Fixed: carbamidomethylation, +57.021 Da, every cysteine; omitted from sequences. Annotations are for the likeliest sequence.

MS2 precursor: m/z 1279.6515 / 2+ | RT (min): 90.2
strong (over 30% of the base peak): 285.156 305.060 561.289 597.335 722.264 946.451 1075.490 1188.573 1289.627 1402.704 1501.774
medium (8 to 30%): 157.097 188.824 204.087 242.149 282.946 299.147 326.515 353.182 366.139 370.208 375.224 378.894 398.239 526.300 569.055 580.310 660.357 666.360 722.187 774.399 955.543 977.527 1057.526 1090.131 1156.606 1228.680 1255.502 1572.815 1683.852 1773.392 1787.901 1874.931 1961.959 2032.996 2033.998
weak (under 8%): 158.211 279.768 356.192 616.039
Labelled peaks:
375.224  y3 +LDK
561.289  y5 +GE
660.357  y6 +V
774.399  y7 +N
946.451  y9 +GD
1075.490  y10 +E
1188.573  y11 +L
1289.627  y12 +T
1402.704  y13 +L
1501.774  y14 +V
1572.815  y15 +A
1787.901  y17 +SQ
1874.931  y18 +S
1961.959  y19 +S
2032.996  y20 +A
157.097  b2 +GV
285.156  b3 +Q
398.239  b4 +I
526.300  b5 +Q
597.335  b6 +A
1057.526  b11
1683.852  y16-NH3
580.310  b6-NH3
666.360  b7-H2O
242.149  internal QI
370.208  internal QIQ
2033.998  y20 13C
ID: GVQIQASSSQAVLTLEGDNVGELDK (almost certain, 99%)
Modifications: none | Error: +0.5 ppm | Explained intensity: 69% | Cleavages seen: 18 of 24 | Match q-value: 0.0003 | Source protein: Calsyntenin-1 (Clstn1, Q9EPL2) | Position in protein: 576-600 | Measured neutral mass: 2557.288 Da | Order not fixed by the main ion series: G1-V2, S9-Q10, G17-D18, G21-E22, L23-K25

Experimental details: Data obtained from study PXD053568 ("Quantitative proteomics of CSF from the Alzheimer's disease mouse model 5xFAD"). The sample was obtained from Mus musculus. Conditions of this sample: material: cerebrospinal fluid. Proteins were subjected to digestion with trypsin. The instrument in this experiment was Q Exactive HF; ions were fragmented by HCD.